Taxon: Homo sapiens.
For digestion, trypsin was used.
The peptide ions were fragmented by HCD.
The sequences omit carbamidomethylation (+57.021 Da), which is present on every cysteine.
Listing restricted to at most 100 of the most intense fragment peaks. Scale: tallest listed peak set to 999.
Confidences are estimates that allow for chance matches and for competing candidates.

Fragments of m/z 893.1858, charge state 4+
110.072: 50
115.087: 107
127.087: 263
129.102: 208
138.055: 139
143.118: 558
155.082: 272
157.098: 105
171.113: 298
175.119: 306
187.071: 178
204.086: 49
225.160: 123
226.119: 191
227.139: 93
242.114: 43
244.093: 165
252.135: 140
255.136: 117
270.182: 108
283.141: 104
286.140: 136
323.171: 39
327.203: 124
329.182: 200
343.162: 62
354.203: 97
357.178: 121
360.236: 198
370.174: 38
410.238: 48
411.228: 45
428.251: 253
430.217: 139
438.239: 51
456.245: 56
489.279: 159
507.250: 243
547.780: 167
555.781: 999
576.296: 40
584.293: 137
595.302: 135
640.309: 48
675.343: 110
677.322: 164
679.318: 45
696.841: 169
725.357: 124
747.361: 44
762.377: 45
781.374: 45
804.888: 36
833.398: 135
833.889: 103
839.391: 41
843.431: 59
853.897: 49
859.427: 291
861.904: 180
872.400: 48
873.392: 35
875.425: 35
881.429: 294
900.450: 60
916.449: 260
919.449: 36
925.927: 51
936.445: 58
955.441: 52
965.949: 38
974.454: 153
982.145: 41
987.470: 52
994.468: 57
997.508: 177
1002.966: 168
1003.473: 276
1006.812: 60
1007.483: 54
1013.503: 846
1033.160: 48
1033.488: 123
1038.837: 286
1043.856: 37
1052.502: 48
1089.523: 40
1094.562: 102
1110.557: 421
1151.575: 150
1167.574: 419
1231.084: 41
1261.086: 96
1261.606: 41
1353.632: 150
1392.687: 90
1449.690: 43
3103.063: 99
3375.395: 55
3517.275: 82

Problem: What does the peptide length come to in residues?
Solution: The peptide is 39 residues long.

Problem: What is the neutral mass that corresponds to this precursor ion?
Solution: 3568.714 Da = 4 × (m/z − 1.00728).

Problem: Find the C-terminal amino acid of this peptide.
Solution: Residue: arginine (R).

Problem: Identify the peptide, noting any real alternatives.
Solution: GLVGEPGPAGSKGESGNKGEPGSAGPQGPPGPSGEEGKR [0.99]

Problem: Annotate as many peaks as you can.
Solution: 555.781 = y11++ | 1013.503 = y10 | 143.118 = a2 | 1110.557 = y11 | 1167.574 = y12 | 175.119 = y1 | 171.113 = b2 | 881.429 = y19++ | 859.427 = y8 | 1038.837 = y34+++ | 155.082 = int. PG | 127.087 = int. PG-CO | 916.449 = y9 | 428.251 = a5 | 507.250 = y10++ | 129.102 = int. VG-CO | 360.236 = y3 | 226.119 = int. PQ | 187.071 = int. GE | 696.841 = y14++ | 489.279 = y4 | 974.454 = y21++ | 252.135 = int. PGP | 430.217 = y8++ | 584.293 = y12++ | 286.140 = int. VGE | 725.357 = y15++ | 327.203 = b4 | 675.343 = y6 | 270.182 = b3 | 157.098 = int. VG | 283.141 = int. GPQ | 1392.687 = y14 | 456.245 = b5 | 987.470 = y32+++ | 438.239 = b5-H2O | 1052.502 = b24-NH3++ | 762.377 = y7 | 242.114 = int. PGS | 1089.523 = b25++ | 323.171 = int. PGPA | 965.949 = y21-NH3++ | 370.174 = int. PGSAG

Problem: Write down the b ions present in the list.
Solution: b2, b3, b4, b5 and b25.

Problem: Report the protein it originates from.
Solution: Collagen alpha-2(I) chain (COL1A2, P08123), residues 343 to 381.

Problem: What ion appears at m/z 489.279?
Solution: For m/z 489.279, the assignment is y4: the last 4 residues (EGKR), charge 1+.